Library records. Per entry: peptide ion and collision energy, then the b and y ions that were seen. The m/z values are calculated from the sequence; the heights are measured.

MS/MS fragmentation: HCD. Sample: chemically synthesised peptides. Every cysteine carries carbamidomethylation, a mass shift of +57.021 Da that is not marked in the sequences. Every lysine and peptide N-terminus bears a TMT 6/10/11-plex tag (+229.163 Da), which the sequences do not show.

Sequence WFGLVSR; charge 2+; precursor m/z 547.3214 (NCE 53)
<peaks>
* {175.119, 94} (y1)
* {262.151, 20} (y2)
* {361.219, 8} (y3)
* {416.250, 69} (b1)
* {531.325, 9} (y5)
* {563.318, 54} (b2)
* {620.339, 100} (b3)
* {678.393, 11} (y6)
* {733.423, 12} (b4)
</peaks>

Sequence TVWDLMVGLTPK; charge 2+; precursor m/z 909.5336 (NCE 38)
<peaks>
* {331.218, 27} (b1)
* {376.276, 15} (y1)
* {430.286, 28} (b2)
* {473.328, 100} (y2)
* {574.376, 19} (y3)
* {616.366, 9} (b3)
* {687.460, 4} (y4)
* {731.393, 55} (b4)
* {744.482, 21} (y5)
* {843.550, 10} (y6)
* {844.477, 27} (b5)
* {974.591, 7} (y7)
* {975.517, 25} (b6)
* {1074.586, 13} (b7)
* {1087.675, 7} (y8)
* {1131.607, 11} (b8)
* {1202.702, 3} (y9)
* {1244.691, 5} (b9)
* {1345.739, 4} (b10)
* {1388.781, 3} (y10)
</peaks>

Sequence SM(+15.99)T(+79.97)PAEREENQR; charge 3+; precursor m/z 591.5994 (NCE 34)
<peaks>
* {175.119, 3} (y1)
* {317.202, 1} (b1)
* {416.207, 4} (y6^2)
* {417.220, 3} (y3)
* {480.728, 2} (y7^2)
* {546.263, 3} (y4)
* {564.773, 100} (y9^2)
* {675.306, 3} (y5)
</peaks>

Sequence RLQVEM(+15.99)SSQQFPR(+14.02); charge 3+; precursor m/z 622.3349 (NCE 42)
<peaks>
* {189.135, 89} (y1)
* {193.639, 31} (b1^2)
* {217.132, 6} (y3^2)
* {250.181, 11} (b2^2)
* {286.187, 88} (y2)
* {314.211, 61} (b3^2)
* {363.745, 22} (b4^2)
* {386.271, 22} (b1)
* {428.266, 100} (b5^2)
* {433.256, 49} (y3)
* {501.784, 14} (b6^2)
* {545.300, 18} (b7^2)
* {561.314, 57} (y4)
* {588.816, 12} (b8^2)
* {627.414, 16} (b3)
* {652.845, 12} (b9^2)
* {689.373, 33} (y5)
* {726.482, 11} (b4)
* {776.405, 62} (y6)
* {855.525, 17} (b5)
* {863.437, 45} (y7)
</peaks>